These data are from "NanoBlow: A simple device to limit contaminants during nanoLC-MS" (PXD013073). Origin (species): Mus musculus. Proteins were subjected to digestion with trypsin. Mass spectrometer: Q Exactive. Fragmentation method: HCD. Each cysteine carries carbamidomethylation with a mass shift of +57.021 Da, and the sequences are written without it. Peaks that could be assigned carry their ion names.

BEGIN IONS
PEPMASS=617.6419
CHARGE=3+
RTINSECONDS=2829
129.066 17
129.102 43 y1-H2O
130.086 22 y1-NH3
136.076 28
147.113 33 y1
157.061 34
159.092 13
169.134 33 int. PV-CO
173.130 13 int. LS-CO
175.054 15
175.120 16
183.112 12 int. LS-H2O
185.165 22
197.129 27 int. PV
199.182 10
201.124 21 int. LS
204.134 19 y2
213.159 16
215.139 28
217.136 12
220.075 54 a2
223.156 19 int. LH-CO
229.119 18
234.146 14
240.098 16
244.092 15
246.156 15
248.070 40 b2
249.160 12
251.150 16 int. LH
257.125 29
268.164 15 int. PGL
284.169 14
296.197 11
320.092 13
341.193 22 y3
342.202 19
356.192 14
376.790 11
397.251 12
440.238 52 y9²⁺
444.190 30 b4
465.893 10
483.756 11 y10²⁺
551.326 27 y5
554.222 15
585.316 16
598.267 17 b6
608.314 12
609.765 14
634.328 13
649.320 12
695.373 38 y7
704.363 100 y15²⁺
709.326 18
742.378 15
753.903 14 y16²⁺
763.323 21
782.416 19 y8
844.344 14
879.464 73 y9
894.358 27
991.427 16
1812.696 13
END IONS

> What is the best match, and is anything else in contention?
CSPVPGLSSSPSGSPLHGK, 0.99

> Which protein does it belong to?
BCAS3 microtubule associated cell migration factor (Bcas3, Q8CCN5), residues 479 to 497.

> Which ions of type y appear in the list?
y1, y2, y3, y5, y7, y8, y9, y10, y15 and y16.

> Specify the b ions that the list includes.
b2, b4 and b6.

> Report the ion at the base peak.
The peak at m/z 704.363 is y15²⁺: the last 15 residues (PGLSSSPSGSPLHGK), charge 2+.